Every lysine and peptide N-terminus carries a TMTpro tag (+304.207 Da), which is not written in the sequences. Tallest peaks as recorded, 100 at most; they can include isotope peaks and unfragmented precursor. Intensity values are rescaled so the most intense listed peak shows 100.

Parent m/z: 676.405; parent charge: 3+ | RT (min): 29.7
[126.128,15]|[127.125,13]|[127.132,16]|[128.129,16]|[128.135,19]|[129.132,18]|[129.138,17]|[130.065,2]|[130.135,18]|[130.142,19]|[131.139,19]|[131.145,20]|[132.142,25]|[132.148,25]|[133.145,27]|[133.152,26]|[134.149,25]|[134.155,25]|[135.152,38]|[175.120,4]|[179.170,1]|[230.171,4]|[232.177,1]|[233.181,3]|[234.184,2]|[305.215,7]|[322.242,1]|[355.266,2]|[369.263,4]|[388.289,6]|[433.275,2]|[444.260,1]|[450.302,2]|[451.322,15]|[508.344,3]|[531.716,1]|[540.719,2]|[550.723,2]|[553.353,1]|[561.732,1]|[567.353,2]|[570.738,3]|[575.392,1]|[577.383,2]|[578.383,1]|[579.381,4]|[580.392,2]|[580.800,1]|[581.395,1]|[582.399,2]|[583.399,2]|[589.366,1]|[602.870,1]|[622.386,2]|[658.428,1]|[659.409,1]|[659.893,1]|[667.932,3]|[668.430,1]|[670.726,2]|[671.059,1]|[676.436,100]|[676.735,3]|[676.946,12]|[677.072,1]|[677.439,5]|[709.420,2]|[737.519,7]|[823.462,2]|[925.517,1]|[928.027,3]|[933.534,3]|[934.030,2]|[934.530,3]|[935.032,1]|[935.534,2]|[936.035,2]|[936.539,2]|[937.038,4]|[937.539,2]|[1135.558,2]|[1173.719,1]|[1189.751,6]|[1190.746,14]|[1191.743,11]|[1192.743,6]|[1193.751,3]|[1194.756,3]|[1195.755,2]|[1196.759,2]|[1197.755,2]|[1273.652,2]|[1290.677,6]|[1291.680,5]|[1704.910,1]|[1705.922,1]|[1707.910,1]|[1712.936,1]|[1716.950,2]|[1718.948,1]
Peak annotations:
ion	m/z
y1 +K	451.322
y2 +G	508.344
y3 +N	622.386
y4 +S	709.420
y5 +N	823.462
y11	1290.677
b1 +K	737.519
b1^2	369.263
b6^2	567.353
b7^2 +A	602.870
b8^2 +N	659.893
y11-NH3	1273.652
prec-NH3^3	670.726
cleaved tag	305.215
reporter ion	126.128
reporter ion	127.125
reporter ion	127.132
reporter ion	128.129
reporter ion	128.135
reporter ion	129.132
reporter ion	129.138
reporter ion	130.135
reporter ion	130.142
reporter ion	131.139
reporter ion	131.145
reporter ion	132.142
reporter ion	132.148
reporter ion	133.145
reporter ion	133.152
reporter ion	134.149
reporter ion	134.155
reporter ion	135.152
prec-NH3^3 M+1	671.059
y11 M+1	1291.680
Proposed peptides:
  KPGAGNANSNGK, 0.99
Modified residues: only the fixed ones; Chemical formula: C68[13C]21H150N20[15N]6O26; Theoretical neutral mass: 2026.1741 Da; Share of listed intensity explained: 62%; Backbone bonds with an ion: 7 of 11; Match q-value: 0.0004; Source protein: Metabotropic glutamate receptor 1 (Grm1, P97772); Location: 880-891; Precursor neutral mass: 2026.193 Da; Residues the ladder does not order: P2-N6

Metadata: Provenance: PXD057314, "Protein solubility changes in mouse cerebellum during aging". The material is from Mus musculus. The sample: run type: fraction series; material: cerebellum; fraction: 20. The protease used was trypsin. Spectra were acquired by HCD fragmentation; the instrument was Orbitrap Exploris 480.